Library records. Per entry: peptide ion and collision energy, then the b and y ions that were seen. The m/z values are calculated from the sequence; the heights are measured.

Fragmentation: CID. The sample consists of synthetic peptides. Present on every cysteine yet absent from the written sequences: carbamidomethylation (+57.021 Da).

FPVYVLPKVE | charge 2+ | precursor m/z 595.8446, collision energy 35
1043.614   1000 y9+
946.561   4600 y8+
944.560   2800 b8+
847.492   8701 y7+
816.465   700 b7+
719.413   6001 b6+
684.429   5801 y6+
606.329   1700 b5+
585.361   5498 y5+
522.310   8198 y9++
507.260   2300 b4+
473.784   700 y8++
472.784   2300 b8++
472.277   10000 y4+
424.250   700 y7++
375.224   700 y3+
344.197   2900 b3+
342.718   300 y6++
293.184   100 y5++
247.129   2300 y2+
245.128   2400 b2+

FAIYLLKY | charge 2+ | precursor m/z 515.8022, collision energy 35
883.529   600 y7+
849.523   9102 b7+
812.492   7300 y6+
721.428   10000 b6+
699.408   7500 y5+
608.344   2800 b5+
536.344   2600 y4+
495.260   1400 b4+
425.265   3701 b7++
423.260   2000 y3+
406.749   1500 y6++
332.197   2000 b3+
310.176   2900 y2+
219.113   4199 b2+
182.081   5698 y1+

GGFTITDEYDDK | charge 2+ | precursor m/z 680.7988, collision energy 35
1214.485   300 b11+
1099.479   2200 y9+
998.431   2400 y8+
984.431   500 b9+
885.347   10000 y7+
821.368   400 b8+
784.300   2700 y6+
692.325   100 b7+
669.273   500 y5+
623.777   1100 y10++
577.298   800 b6+
540.230   800 y4+
476.250   1801 b5+
377.167   600 y3+
363.166   800 b4+
262.140   600 y2+

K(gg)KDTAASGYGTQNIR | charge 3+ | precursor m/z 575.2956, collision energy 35
1036.506   400 b9+
995.490   200 y9+
908.458   500 y8+
873.442   700 b8+
851.437   900 y7+
816.421   800 b7+
775.384   1100 b14++
741.371   900 y14++
729.389   1200 b6+
718.842   800 b13++
688.374   4399 y6+
677.323   200 y13++
661.820   700 b12++
658.352   700 b5+
631.352   1000 y5+
619.810   200 y12++
597.791   1300 b11++
587.315   300 b4+
569.286   4099 y11++
547.267   2700 b10++
533.767   800 y10++
530.305   1899 y4+
518.757   10000 b9++
498.249   1100 y9++
486.267   200 b3+
454.733   1600 y8++
437.225   1200 b8++
426.222   800 y7++
408.714   900 b7++
402.246   800 y3+
371.240   400 b2+
365.198   500 b6++
344.690   500 y6++
329.680   300 b5++
316.180   200 y5++
294.161   200 b4++
288.203   300 y2+
201.627   200 y3++
175.119   300 y1+

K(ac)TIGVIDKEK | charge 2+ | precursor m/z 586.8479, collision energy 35
1026.583   3000 b9+
1002.583   1600 y9+
901.535   9502 y8+
897.540   800 b8+
788.451   10000 y7+
769.445   3301 b7+
731.430   1899 y6+
654.419   400 b6+
632.361   5098 y5+
541.334   1400 b5+
519.277   2100 y4+
513.795   1200 b9++
501.795   600 y9++
451.271   300 y8++
449.274   200 b8++
442.266   900 b4+
404.250   3999 y3+
394.729   100 y7++
385.245   1899 b3+
327.713   100 b6++
276.155   1000 y2+
272.160   2800 b2+

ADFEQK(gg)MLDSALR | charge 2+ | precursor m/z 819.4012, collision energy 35
1463.683   1300 b12+
1350.599   700 b11+
1304.663   600 y10+
1279.562   600 b10+
1192.530   3601 b9+
1175.620   2400 y9+
1077.503   3401 b8+
1047.562   4800 y8+
964.419   2100 b7+
833.379   1600 b6+
805.424   8301 y7+
783.883   800 y12++
732.345   100 b12++
726.369   10000 y11++
675.803   1000 b11++
674.383   6201 y6+
652.835   500 y10++
640.285   100 b10++
591.241   1300 b5+
588.314   1400 y9++
561.299   7300 y5+
524.284   300 y8++
482.713   400 b7++
463.182   800 b4+
446.272   6602 y4+
417.193   300 b6++
359.240   1100 y3+
334.140   400 b3+
288.203   800 y2+

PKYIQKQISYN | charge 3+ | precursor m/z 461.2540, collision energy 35
752.394   435 y6+
642.851   580 y10++
630.361   870 b5+
625.351   10000 b10++
624.299   1160 y5+
578.803   435 y9++
543.819   5508 b9++
502.302   870 b4+
500.303   6089 b8++
497.272   290 y8++
496.240   290 y4+
443.761   4058 b7++
440.730   2610 y7++
389.218   870 b3+
383.156   1449 y3+
379.732   1160 b6++
376.701   290 y6++
315.684   435 b5++
296.124   1305 y2+
226.155   435 b2+
133.061   870 y1+

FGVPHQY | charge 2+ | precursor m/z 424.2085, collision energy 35
700.341   1000 y6+
666.336   300 b6+
643.320   1100 y5+
544.251   10000 y4+
538.277   300 b5+
447.199   300 y3+
401.218   500 b4+
333.672   300 b6++
322.164   600 y5++
310.140   300 y2+
304.166   2800 b3+
205.097   2700 b2+
182.081   200 y1+

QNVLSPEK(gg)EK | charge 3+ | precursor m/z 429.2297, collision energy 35
831.421   300 y6+
744.389   1400 y5+
647.336   400 y4+
579.312   500 y9++
570.288   200 b9++
542.293   1400 b5+
522.290   3601 y8++
518.293   1801 y3+
505.767   1200 b8++
472.756   900 y7++
455.261   800 b4+
416.214   3999 y6++
372.698   10000 y5++
342.177   600 b3+
324.172   300 y4++
276.155   500 y2+
259.650   200 y3++
243.109   300 b2+
147.113   200 y1+